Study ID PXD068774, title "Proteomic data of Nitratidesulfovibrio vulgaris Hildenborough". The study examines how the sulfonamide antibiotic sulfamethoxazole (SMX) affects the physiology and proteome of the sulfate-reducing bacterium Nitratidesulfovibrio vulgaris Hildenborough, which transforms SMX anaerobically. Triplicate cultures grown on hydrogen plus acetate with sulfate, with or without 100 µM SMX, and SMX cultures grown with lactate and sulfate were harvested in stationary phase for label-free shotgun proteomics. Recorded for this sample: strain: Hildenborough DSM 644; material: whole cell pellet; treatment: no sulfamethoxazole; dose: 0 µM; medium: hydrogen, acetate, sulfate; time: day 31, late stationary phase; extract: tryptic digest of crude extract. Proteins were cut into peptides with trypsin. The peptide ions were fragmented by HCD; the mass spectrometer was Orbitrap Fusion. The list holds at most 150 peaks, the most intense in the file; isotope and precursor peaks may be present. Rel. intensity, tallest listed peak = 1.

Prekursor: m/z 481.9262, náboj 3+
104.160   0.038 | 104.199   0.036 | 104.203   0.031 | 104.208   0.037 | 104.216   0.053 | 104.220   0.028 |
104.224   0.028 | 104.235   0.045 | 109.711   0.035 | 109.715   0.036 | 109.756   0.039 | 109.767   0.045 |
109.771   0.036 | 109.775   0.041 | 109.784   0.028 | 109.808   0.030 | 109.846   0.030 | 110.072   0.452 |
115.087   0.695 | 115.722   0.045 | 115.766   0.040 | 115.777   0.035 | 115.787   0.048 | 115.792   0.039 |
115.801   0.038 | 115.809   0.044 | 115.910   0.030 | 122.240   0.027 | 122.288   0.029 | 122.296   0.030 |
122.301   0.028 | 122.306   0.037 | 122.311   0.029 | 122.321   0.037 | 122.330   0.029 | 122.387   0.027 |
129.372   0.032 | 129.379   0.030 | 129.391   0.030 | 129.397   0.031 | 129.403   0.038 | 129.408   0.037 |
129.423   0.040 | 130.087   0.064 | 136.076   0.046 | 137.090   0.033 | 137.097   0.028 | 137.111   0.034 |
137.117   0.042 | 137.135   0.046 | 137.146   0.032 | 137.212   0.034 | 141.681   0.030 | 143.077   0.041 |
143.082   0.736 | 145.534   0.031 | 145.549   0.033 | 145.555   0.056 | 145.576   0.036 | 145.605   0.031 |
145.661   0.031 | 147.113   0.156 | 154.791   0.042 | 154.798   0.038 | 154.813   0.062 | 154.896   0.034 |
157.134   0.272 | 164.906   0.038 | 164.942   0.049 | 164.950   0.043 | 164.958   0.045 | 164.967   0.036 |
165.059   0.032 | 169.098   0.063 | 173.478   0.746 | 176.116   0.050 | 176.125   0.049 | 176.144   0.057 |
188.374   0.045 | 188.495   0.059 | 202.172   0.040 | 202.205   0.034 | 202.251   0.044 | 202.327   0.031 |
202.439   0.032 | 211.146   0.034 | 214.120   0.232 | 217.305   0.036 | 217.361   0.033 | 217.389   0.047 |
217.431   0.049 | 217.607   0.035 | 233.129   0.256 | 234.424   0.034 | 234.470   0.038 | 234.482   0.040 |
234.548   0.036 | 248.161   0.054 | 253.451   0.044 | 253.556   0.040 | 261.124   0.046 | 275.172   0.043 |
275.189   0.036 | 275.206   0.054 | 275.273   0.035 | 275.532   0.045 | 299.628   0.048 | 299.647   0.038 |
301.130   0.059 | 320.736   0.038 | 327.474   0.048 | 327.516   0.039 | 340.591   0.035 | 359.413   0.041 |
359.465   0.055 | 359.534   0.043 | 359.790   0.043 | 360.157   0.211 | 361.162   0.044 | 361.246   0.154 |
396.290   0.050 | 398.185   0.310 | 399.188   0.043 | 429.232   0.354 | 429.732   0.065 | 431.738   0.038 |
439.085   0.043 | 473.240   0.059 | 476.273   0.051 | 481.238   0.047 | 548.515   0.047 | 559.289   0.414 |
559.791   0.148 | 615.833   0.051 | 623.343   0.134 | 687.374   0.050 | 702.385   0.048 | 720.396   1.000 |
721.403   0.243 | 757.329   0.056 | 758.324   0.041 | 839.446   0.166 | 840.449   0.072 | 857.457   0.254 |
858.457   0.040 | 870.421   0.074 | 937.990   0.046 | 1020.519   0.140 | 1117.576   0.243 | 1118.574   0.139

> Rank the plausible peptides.
1. AAALPYHPFDLTK (confidence 0.99)

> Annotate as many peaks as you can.
720.40 [y6], 143.08 [b2], 115.09 [a2], 110.07 [Imm-H], 559.29 [y9++], 429.23 [y7++], 398.19 [internal PYH], 233.13 [internal PY-CO], 857.46 [y7], 1117.58 [y9], 721.40 [y6 isotope], 214.12 [b3], 360.16 [internal PFD], 839.45 [y7-H2O], 147.11 [y1], 361.25 [y3], 559.79 [y9++ isotope], 1020.52 [y8], 1118.57 [y9 isotope], 623.34 [y5], 840.45 [y7-H2O isotope], 429.73 [y7++ isotope], 130.09 [y1-NH3], 473.24 [internal PFDL], 301.13 [internal YH], 757.33 [internal PYHPFD], 248.16 [y2], 615.83 [y10++], 476.27 [y4], 702.39 [y6-H2O], 261.12 [internal PY], 136.08 [Imm-Y], 361.16 [internal PFD isotope], 399.19 [internal PYH isotope], 858.46 [y7 isotope], 211.15 [internal LP]